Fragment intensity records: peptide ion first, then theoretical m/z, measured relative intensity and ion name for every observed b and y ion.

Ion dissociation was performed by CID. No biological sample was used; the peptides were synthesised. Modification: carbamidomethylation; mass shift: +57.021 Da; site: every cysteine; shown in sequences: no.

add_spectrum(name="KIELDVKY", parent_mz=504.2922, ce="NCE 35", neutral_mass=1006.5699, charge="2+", ions={182.081: (12, "y(1)"), 242.186: (4, "b(2)"), 310.176: (14, "y(2)"), 371.229: (5, "b(3)"), 409.245: (84, "y(3)"), 413.755: (9, "b(7)++"), 440.245: (1, "y(7)++"), 484.313: (5, "b(4)"), 524.271: (4, "y(4)"), 599.340: (100, "b(5)"), 637.356: (7, "y(5)"), 698.408: (62, "b(6)"), 766.398: (23, "y(6)"), 826.503: (25, "b(7)"), 879.482: (24, "y(7)")})

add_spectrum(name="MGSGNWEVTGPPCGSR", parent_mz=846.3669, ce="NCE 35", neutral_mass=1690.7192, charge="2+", ions={276.101: (6, "b(3)"), 319.172: (1, "y(3)"), 416.193: (4, "y(8)++"), 447.166: (4, "b(5)"), 479.203: (4, "y(4)"), 530.248: (3, "y(10)++"), 576.256: (6, "y(5)"), 623.288: (1, "y(11)++"), 633.245: (5, "b(6)"), 673.309: (100, "y(6)"), 680.309: (5, "y(12)++"), 708.820: (19, "y(13)++"), 730.330: (85, "y(7)"), 752.336: (6, "y(14)++"), 762.288: (10, "b(7)"), 780.847: (11, "y(15)++"), 831.378: (99, "y(8)"), 861.356: (11, "b(8)"), 930.446: (46, "y(9)"), 962.404: (15, "b(9)"), 1019.425: (35, "b(10)"), 1059.489: (44, "y(10)"), 1116.478: (4, "b(11)"), 1213.531: (3, "b(12)"), 1245.568: (16, "y(11)"), 1359.611: (2, "y(12)"), 1373.561: (3, "b(13)"), 1416.632: (3, "y(13)"), 1430.583: (5, "b(14)"), 1517.615: (7, "b(15)")})

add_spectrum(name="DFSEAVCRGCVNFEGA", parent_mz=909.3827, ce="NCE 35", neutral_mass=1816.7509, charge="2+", ions={423.187: (10, "y(4)"), 479.177: (3, "b(4)"), 537.230: (22, "y(5)"), 550.214: (8, "b(5)"), 591.737: (2, "b(10)++"), 634.779: (2, "y(11)++"), 636.299: (10, "y(6)"), 641.271: (7, "b(11)++"), 649.283: (15, "b(6)"), 670.298: (3, "y(12)++"), 698.293: (12, "b(12)++"), 734.819: (8, "y(13)++"), 771.827: (47, "b(13)++"), 778.335: (15, "y(14)++"), 796.329: (8, "y(7)"), 809.313: (10, "b(7)"), 836.348: (100, "b(14)++"), 851.869: (88, "y(15)++"), 853.351: (18, "y(8)"), 864.859: (62, "b(15)++"), 965.415: (18, "b(8)"), 1009.452: (12, "y(9)"), 1022.436: (13, "b(9)"), 1169.483: (23, "y(10)"), 1182.467: (32, "b(10)"), 1268.551: (8, "y(11)"), 1281.535: (80, "b(11)"), 1339.588: (7, "y(12)"), 1395.578: (33, "b(12)"), 1542.646: (15, "b(13)")})

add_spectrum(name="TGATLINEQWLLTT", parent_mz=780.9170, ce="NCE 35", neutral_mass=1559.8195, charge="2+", ions={334.197: (9, "y(3)"), 444.245: (14, "b(5)"), 447.281: (9, "y(4)"), 557.329: (41, "b(6)"), 633.361: (14, "y(5)"), 671.372: (100, "b(7)"), 761.419: (9, "y(6)"), 800.415: (9, "b(8)"), 890.462: (5, "y(7)"), 928.473: (18, "b(9)"), 1004.505: (41, "y(8)"), 1114.553: (27, "b(10)"), 1117.589: (9, "y(9)"), 1227.637: (50, "b(11)"), 1340.721: (91, "b(12)")})

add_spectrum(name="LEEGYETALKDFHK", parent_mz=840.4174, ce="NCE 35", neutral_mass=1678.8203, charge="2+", ions={243.134: (4, "b(2)"), 284.172: (6, "y(2)"), 372.177: (6, "b(3)"), 429.198: (4, "b(4)"), 431.240: (40, "y(3)"), 480.269: (4, "y(8)++"), 544.790: (4, "y(9)++"), 546.267: (42, "y(4)"), 592.261: (6, "b(5)"), 626.322: (4, "y(10)++"), 654.833: (56, "y(11)++"), 674.362: (40, "y(5)"), 719.354: (100, "y(12)++"), 721.304: (12, "b(6)"), 767.365: (98, "b(13)++"), 783.875: (12, "y(13)++"), 787.446: (48, "y(6)"), 822.352: (67, "b(7)"), 858.483: (33, "y(7)"), 893.389: (12, "b(8)"), 959.531: (65, "y(8)"), 1006.473: (15, "b(9)"), 1088.573: (54, "y(9)"), 1134.568: (10, "b(10)"), 1249.595: (90, "b(11)"), 1251.637: (15, "y(10)"), 1308.658: (17, "y(11)"), 1396.663: (31, "b(12)"), 1437.701: (12, "y(12)"), 1533.722: (17, "b(13)")})

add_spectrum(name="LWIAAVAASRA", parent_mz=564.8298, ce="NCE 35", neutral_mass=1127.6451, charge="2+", ions={246.156: (6, "y(2)"), 300.171: (16, "b(2)"), 333.188: (12, "y(3)"), 404.225: (20, "y(4)"), 413.255: (8, "b(3)"), 415.248: (2, "y(9)++"), 475.262: (33, "y(5)"), 484.292: (22, "b(4)"), 508.288: (4, "y(10)++"), 520.306: (100, "b(10)++"), 555.329: (55, "b(5)"), 574.331: (12, "y(6)"), 645.368: (14, "y(7)"), 654.397: (16, "b(6)"), 716.405: (18, "y(8)"), 725.434: (18, "b(7)"), 796.472: (16, "b(8)"), 829.489: (22, "y(9)"), 883.504: (6, "b(9)")})

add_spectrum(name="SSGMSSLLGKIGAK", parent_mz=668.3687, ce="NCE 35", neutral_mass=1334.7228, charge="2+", ions={218.150: (3, "y(2)"), 232.093: (9, "b(3)"), 275.171: (15, "y(3)"), 343.732: (1, "y(7)++"), 363.133: (5, "b(4)"), 388.255: (24, "y(4)"), 400.274: (1, "y(8)++"), 443.790: (3, "y(9)++"), 450.165: (5, "b(5)"), 474.745: (3, "b(10)++"), 487.306: (15, "y(10)++"), 516.350: (12, "y(5)"), 537.197: (4, "b(6)"), 552.826: (14, "y(11)++"), 559.797: (1, "b(12)++"), 573.372: (100, "y(6)"), 581.337: (73, "y(12)++"), 595.316: (3, "b(13)++"), 624.853: (23, "y(13)++"), 650.281: (48, "b(7)"), 686.456: (65, "y(7)"), 763.365: (13, "b(8)"), 799.540: (34, "y(8)"), 820.387: (4, "b(9)"), 886.572: (51, "y(9)"), 948.482: (7, "b(10)"), 973.604: (82, "y(10)"), 1061.566: (25, "b(11)"), 1104.645: (4, "y(11)"), 1118.587: (6, "b(12)"), 1161.666: (9, "y(12)"), 1189.625: (16, "b(13)")})